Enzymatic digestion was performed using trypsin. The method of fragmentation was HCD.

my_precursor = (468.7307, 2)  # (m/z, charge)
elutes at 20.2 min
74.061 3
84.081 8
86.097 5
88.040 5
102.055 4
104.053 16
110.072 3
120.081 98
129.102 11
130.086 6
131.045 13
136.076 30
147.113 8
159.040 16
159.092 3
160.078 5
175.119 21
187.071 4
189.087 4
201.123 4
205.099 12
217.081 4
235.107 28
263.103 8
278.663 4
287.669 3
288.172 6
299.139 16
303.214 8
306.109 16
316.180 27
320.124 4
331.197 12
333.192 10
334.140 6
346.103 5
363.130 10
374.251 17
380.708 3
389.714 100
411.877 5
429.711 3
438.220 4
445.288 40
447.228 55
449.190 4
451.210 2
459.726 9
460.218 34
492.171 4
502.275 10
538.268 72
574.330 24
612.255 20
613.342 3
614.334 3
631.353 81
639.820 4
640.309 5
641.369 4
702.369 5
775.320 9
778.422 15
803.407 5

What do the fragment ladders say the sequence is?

The precursor at m/z 468.7307, charge 2+, has a neutral mass of 935.447 Da.

The y ladder begins at 19.018 (water plus a proton) and is read from the C-terminus:
y1 175.119: +156.101 = R
y2 303.214: +128.095 = K
y3 374.251: +71.037 = A
y4 445.288: +71.037 = A
y5 574.330: +129.042 = E
y6 631.353: +57.023 = G
y7 778.422: +147.069 = F
How far from the last y ion to MH+? 158.03 = D with the terminal +43.01

b series (read from the N-terminus; start 1.007, a proton):
b1 159.040: +158.033 = D with the terminal +43.01
b2 306.109: +147.069 = F
b3 363.130: +57.021 = G
b4 492.171: +129.041 = E

The matched peptide reads (+43.01)-DFGEAAKR and has a calculated mass of 935.446 Da.

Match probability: 0.99
Fragment assignments:
175.119	y1
303.214	y2
374.251	y3
445.288	y4
574.330	y5
287.669	y5(2+)
631.353	y6
316.180	y6(2+)
778.422	y7
389.714	y7(2+)
159.040	b1
306.109	b2
363.130	b3
492.171	b4
278.663	y5-18(2+)
613.342	y6-18
380.708	y7-18(2+)
131.045	a1
459.726	p-18(2+)
460.218	p-17(2+)
187.071	int. GE
205.099	int. FG
334.140	int. FGE
84.081	K-17 immonium
88.040	D immonium
102.055	E immonium
120.081	F immonium